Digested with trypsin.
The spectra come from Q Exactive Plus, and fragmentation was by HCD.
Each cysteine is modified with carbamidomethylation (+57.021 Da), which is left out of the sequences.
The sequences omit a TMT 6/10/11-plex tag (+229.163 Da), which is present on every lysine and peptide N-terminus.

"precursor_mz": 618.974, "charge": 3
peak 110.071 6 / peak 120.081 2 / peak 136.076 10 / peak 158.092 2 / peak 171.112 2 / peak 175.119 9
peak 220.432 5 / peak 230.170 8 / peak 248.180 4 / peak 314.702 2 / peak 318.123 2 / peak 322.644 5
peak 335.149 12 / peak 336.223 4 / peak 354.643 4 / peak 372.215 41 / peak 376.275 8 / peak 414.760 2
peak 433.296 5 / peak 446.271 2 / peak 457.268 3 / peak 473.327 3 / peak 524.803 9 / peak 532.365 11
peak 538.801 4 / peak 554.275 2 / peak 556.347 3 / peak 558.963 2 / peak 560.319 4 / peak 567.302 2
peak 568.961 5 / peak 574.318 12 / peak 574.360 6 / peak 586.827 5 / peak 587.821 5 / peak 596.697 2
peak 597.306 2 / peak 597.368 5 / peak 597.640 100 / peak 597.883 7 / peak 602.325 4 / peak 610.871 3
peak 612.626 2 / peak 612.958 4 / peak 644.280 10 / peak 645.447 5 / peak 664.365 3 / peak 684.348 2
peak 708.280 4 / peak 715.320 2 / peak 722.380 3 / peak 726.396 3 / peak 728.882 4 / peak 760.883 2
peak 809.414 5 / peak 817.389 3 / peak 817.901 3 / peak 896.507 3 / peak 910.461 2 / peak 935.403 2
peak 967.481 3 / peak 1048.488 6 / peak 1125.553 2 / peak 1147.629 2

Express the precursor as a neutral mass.
With 1.00728 as the proton mass, (m/z − 1.00728) × 3 = 1853.900 Da.

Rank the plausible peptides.
LREDIGYAPM[+15.9949]ECR (near certain, 99%)

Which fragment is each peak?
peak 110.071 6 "none" / peak 120.081 2 "none" / peak 136.076 10 "immonium Y" / peak 158.092 2 "y_1-NH3" / peak 171.112 2 "none" / peak 175.119 9 "y_1"
peak 220.432 5 "none" / peak 230.170 8 "intact tag" / peak 248.180 4 "none" / peak 314.702 2 "b_3++" / peak 318.123 2 "y_2-NH3" / peak 322.644 5 "y_5-CH4SO++"
peak 335.149 12 "y_2" / peak 336.223 4 "none" / peak 354.643 4 "y_5++" / peak 372.215 41 "b_4++" / peak 376.275 8 "none" / peak 414.760 2 "none"
peak 433.296 5 "none" / peak 446.271 2 "none" / peak 457.268 3 "b_6++" / peak 473.327 3 "none" / peak 524.803 9 "none" / peak 532.365 11 "none"
peak 538.801 4 "b_7++" / peak 554.275 2 "none" / peak 556.347 3 "none" / peak 558.963 2 "none" / peak 560.319 4 "none" / peak 567.302 2 "none"
peak 568.961 5 "none" / peak 574.318 12 "b_8++" / peak 574.360 6 "none" / peak 586.827 5 "none" / peak 587.821 5 "none" / peak 596.697 2 "none"
peak 597.306 2 "none" / peak 597.368 5 "none" / peak 597.640 100 "p-CH4SO+++" / peak 597.883 7 "none" / peak 602.325 4 "none" / peak 610.871 3 "none"
peak 612.626 2 "none" / peak 612.958 4 "none" / peak 644.280 10 "y_5-CH4SO" / peak 645.447 5 "none" / peak 664.365 3 "none" / peak 684.348 2 "none"
peak 708.280 4 "y_5" / peak 715.320 2 "y_6-CH4SO" / peak 722.380 3 "none" / peak 726.396 3 "b_4-NH3" / peak 728.882 4 "none" / peak 760.883 2 "b_11++"
peak 809.414 5 "none" / peak 817.389 3 "none" / peak 817.901 3 "none" / peak 896.507 3 "b_6-NH3" / peak 910.461 2 "none" / peak 935.403 2 "y_8-CH4SO"
peak 967.481 3 "none" / peak 1048.488 6 "y_9-CH4SO" / peak 1125.553 2 "none" / peak 1147.629 2 "b_8"